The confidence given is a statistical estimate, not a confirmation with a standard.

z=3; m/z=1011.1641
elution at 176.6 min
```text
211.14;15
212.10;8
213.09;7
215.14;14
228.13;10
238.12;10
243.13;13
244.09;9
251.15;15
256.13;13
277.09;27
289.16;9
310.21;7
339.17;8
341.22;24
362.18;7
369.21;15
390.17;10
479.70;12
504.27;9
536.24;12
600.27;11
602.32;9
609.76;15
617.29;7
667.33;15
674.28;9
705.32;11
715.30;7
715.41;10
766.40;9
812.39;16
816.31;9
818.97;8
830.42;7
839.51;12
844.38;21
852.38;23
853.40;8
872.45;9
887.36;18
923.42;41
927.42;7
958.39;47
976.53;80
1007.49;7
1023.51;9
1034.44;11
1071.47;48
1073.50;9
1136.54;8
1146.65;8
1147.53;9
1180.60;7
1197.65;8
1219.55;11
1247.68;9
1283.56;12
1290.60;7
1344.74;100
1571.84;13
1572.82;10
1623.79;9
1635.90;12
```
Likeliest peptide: HLESM[Oxidation]SDAAIM[Oxidation]ELNLPTGIPIVYELDK - 0.90
Theoretical neutral mass: 3030.4930 Da; Precursor error: -7.4 ppm; Explained intensity: 64%; Cleavages seen: 14 of 26; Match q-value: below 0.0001; Protein: Phosphoglycerate mutase (pgam2, Q7T3G4); Residues: 197-223; Organism: Danio rerio; Order taken from the database: H1-L2, E3-D7, L13-L15, G18-I19, P20-I21, E24-K27
Peak labels: 504.27: y4; 667.33: y5 +Y; 766.40: y6 +V; 976.53: y8 +PI; 1146.65: y10 +GI; 1247.68: y11 +T; 1344.74: y12 +P; 251.15: b2 +HL; 816.31: b7; 887.36: b8 +A; 958.39: b9 +A; 479.70: b9 2+; 1071.47: b10 +I; 536.24: b10 2+; 609.76: b11 2+ +M[Oxidation]; 674.28: b12 2+ +E; 844.38: b15 2+ +LNL; 362.18: b3-H2O; 1283.56: b12-CH4SO; 211.14: int LP; 215.14: int LE-CO; 228.13: int LN; 238.12: int PTG-H2O; 243.13: int LE; 256.13: int PTG; 277.09: int M[Oxidation]E; 310.21: int PIV; 341.22: int LNL; 369.21: int LPTG; 390.17: int IM[Oxidation]E; 602.32: int PIVYE

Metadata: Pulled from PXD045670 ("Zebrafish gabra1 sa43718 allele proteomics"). Organism of origin: Danio rerio. Proteomics of whole brain homogenates from zebrafish larvae carrying the gabra1 sa43718 nonsense allele compared with wildtype siblings. Pools of nine brains per genotype with two biological replicates were analysed to find proteins with abnormal expression after loss of gabra1 function. Sample details: material: whole brain homogenate. Proteins were cut into peptides with trypsin. Instrument used: Q Exactive.